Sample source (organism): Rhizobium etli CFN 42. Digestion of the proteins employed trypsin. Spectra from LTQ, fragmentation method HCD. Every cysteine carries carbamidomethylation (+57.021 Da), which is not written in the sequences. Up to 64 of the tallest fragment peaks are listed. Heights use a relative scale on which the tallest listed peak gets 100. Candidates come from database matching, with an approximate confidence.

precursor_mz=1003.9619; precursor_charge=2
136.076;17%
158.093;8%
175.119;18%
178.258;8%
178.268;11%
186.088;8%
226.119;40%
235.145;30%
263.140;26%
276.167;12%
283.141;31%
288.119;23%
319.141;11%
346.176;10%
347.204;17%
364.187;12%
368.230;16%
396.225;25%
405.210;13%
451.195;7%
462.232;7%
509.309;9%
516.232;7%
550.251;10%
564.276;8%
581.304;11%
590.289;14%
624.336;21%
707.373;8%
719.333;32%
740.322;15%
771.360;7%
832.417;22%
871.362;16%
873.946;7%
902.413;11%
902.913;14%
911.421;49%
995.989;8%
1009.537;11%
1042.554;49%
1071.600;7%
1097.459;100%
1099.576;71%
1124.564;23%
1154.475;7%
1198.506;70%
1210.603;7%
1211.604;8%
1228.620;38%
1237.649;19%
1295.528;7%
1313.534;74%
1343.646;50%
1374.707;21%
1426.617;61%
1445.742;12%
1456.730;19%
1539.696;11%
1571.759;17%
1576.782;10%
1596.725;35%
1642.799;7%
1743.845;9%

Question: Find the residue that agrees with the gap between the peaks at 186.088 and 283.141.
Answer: Spacing 97.053 -> proline (P), residue mass 97.053.

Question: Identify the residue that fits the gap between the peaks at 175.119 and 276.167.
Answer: Spacing 101.048 -> threonine (T), residue mass 101.048.

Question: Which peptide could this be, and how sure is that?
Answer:
- NAPQGLLDTPEMGYDETR	confident, 99%

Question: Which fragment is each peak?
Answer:
175.119: y1
276.167: y2
405.210: y3
740.322: y6
871.362: y7
1097.459: y9
1198.506: y10
1313.534: y11
1426.617: y12
1539.696: y13
1596.725: y14
911.421: y16(2+)
186.088: b2
283.141: b3
581.304: b6
1295.528: y11-H2O
902.413: y16-H2O(2+)
902.913: y16-NH3(2+)
451.195: b5-NH3
564.276: b6-NH3
158.093: a2
226.119: int. PQ
396.225: int. PQGL
509.309: int. PQGLL
624.336: int. PQGLLD
136.076: Y immonium

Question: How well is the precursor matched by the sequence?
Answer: The mass error is +2.1 ppm, as the calculated m/z is 1003.9598.

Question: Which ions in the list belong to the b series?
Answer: b2, b3 and b6.